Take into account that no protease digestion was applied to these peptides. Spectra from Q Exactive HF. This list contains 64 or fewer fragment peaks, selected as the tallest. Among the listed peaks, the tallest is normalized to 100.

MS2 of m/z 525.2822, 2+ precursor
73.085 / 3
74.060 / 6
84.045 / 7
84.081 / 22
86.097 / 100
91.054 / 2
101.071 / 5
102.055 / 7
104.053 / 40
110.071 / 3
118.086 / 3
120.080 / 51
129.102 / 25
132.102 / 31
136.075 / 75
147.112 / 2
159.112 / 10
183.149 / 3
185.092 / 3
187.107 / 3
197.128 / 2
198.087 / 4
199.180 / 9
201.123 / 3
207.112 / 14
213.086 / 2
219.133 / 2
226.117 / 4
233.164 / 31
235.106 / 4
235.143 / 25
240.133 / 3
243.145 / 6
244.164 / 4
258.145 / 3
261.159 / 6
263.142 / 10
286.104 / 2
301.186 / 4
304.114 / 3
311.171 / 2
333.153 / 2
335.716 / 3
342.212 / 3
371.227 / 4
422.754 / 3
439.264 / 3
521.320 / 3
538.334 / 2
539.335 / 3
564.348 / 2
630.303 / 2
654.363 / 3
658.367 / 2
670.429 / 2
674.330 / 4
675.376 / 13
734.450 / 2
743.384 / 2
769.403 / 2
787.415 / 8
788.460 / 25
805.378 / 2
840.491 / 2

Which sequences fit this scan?
KEIISSEML, probability 98%

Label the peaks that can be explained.
immonium E-H2O 84.045
immonium K-NH3 84.081
immonium L/I 86.097
immonium E 102.055
immonium M 104.053
y1 132.102
b2-H2O 240.133
b2 258.145
y2 263.142
int. SSE-H2O 286.104
int. SSE 304.114
b3 371.227
b6 658.367
b7-H2O 769.403
b7 787.415

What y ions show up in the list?
y1 and y2.

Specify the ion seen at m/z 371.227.
m/z 371.227 is due to b3, that is, the first 3 residues (KEI), charge 1+.